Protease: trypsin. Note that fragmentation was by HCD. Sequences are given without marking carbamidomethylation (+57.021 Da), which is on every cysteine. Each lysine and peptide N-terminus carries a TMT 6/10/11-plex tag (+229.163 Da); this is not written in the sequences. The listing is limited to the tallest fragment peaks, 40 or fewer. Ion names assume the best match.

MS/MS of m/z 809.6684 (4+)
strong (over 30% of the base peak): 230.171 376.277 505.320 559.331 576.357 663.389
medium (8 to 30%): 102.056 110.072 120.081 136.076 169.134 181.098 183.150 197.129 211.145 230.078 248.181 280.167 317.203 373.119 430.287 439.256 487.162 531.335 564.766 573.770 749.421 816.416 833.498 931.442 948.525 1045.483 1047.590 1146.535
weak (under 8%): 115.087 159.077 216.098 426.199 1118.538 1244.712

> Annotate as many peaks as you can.
mz,ion
376.28,y1 +K
505.32,y2 +E
576.36,y3 +A
663.39,y4 +S
833.50,y6 +GI
948.53,y7 +D
1047.59,y8 +V
317.20,b1 +S
430.29,b2 +L
559.33,b3 +E
816.42,b5 +PC
931.44,b6 +D
1045.48,b7 +N
1146.54,b8 +T
280.17,y3-NH3^2
531.34,a3
1118.54,a8
159.08,internal-SA
169.13,internal-PV-CO
183.15,internal-PI-CO
197.13,internal-PV
211.15,internal-PI
216.10,internal-NT
230.08,internal-DN
373.12,internal-PCD
439.26,internal-PIID
487.16,internal-PCDN
102.06,immonium E
230.17,tag ion

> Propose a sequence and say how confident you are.
SLEPCDNTPIIDNIT(ph)PVVDGISAEK [0.95]

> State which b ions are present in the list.
b1, b2, b3, b5, b6, b7 and b8.

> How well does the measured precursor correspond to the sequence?
Calculation gives m/z 809.6607, hence an error of +9.5 ppm.

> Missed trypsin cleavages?
The peptide contains none.